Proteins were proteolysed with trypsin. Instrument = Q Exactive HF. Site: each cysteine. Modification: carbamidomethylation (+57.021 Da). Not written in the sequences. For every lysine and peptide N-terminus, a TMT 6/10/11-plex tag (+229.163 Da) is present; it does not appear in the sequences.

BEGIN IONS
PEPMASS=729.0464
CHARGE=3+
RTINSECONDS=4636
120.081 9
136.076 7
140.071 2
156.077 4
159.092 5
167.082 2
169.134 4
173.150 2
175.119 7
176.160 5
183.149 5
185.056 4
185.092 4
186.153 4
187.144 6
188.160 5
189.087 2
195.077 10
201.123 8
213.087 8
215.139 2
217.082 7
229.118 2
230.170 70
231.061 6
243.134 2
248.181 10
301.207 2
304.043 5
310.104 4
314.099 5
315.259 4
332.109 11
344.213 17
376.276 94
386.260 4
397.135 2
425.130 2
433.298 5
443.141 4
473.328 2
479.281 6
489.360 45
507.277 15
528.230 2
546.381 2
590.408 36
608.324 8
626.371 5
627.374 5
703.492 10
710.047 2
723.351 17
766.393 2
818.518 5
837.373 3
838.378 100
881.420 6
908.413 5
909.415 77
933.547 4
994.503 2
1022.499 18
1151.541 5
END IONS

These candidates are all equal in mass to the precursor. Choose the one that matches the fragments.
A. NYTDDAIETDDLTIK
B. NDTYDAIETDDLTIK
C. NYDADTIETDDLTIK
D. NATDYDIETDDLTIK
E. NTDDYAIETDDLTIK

Answer: A

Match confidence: firm
Peak labels: {"y1": 376.276, "y2": 489.360, "y3": 590.408, "y4": 703.492, "y5": 818.518, "y6": 933.547, "b1": 344.213, "b2": 507.277, "b3": 608.324, "b4": 723.351, "b5": 838.378, "b6": 909.415, "b7": 1022.499, "b8": 1151.541, "a2": 479.281, "a6": 881.420, "a7": 994.503, "internal-LT-CO": 187.144, "internal-TD-CO": 189.087, "internal-DL-CO": 201.123, "internal-LT": 215.139, "internal-TD": 217.082, "internal-DL": 229.118, "internal-DD": 231.061, "internal-IE": 243.134, "internal-TDD-H2O": 314.099, "internal-TDD": 332.109, "imm. Y": 136.076, "whole tag": 230.170}